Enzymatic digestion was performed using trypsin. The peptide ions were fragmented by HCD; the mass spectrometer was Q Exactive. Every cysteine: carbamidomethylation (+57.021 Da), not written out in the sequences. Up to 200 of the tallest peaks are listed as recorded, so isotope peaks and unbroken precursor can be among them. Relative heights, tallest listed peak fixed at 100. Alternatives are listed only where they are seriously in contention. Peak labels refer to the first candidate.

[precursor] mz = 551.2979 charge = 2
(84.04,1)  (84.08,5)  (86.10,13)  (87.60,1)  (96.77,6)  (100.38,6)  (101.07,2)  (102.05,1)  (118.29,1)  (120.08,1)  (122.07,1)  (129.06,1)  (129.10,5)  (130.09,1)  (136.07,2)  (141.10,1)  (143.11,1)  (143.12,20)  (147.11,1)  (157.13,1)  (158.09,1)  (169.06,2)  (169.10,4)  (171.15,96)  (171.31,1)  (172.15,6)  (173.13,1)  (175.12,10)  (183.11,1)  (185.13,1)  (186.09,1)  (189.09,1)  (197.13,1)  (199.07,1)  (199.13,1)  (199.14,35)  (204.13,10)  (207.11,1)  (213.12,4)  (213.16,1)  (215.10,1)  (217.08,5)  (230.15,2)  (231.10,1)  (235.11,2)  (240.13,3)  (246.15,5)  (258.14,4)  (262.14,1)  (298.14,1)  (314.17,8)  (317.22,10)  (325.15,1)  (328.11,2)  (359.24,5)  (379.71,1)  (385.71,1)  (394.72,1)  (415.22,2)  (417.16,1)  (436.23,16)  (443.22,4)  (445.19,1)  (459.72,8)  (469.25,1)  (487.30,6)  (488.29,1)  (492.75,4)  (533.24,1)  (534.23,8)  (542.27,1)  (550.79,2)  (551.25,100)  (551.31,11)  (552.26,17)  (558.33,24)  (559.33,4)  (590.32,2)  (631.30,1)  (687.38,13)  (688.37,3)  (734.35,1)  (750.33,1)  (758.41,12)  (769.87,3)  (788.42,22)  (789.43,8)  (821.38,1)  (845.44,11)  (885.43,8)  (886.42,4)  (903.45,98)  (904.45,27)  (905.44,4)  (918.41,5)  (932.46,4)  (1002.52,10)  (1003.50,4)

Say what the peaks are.
84.04 [imm(E-18)]; 86.10 [imm(L/I)]; 101.07 [imm(Q)]; 102.05 [imm(E)]; 157.13 [int. LA-28]; 158.09 [y1-17]; 171.15 [a2]; 172.15 [a2 isotope]; 175.12 [y1]; 185.13 [int. LA]; 189.09 [int. DT-28]; 199.07 [int. DT-18]; 199.14 [b2]; 217.08 [int. DT]; 231.10 [int. TE]; 246.15 [y2]; 314.17 [b3]; 359.24 [y3]; 385.71 [y7-18^2]; 394.72 [y7^2]; 415.22 [b4]; 443.22 [y8-18^2]; 445.19 [int. VDTE]; 487.30 [y4]; 492.75 [y9-18^2]; 558.33 [y5]; 559.33 [y5 isotope]; 687.38 [y6]; 788.42 [y7]; 789.43 [y7 isotope]; 885.43 [y8-18]; 886.42 [y8-17]; 903.45 [y8]; 904.45 [y8 isotope]; 1002.52 [y9]

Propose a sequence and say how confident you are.
VVDTEAQLAR 0.99

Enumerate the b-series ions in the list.
b2, b3 and b4.